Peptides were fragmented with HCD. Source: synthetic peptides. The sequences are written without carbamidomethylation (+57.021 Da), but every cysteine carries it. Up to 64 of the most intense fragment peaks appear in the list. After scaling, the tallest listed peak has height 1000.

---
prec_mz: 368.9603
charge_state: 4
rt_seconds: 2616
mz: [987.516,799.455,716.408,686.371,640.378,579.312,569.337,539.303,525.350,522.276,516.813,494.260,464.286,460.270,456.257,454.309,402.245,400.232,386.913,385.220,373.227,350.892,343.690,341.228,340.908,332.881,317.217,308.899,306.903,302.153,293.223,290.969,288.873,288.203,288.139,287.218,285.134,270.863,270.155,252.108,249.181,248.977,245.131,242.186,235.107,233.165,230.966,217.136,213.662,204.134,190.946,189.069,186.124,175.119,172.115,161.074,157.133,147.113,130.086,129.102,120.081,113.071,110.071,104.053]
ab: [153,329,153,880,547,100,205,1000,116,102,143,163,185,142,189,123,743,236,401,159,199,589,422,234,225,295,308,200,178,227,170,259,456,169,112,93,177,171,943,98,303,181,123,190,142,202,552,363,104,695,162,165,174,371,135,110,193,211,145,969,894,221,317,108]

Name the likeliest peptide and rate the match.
{"LKMLGMLFHNIR": "99%"}

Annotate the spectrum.
y1+ 175.12
y2+ 288.20
y3+ 402.25
y4+ 539.30
y4++ 270.16
y5+ 686.37
y5++ 343.69
y6+ 799.46
y6++ 400.23
y8+ 987.52
y8++ 494.26
b2+ 242.19
b3+ 373.23
y3-NH3+ 385.22
y4-NH3+ 522.28
internal-MLG 302.15
Imm-M 104.05
Imm-H 110.07
Imm-F 120.08

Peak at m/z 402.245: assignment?
m/z 402.245 represents y3+, namely the last 3 residues (NIR), charge 1+.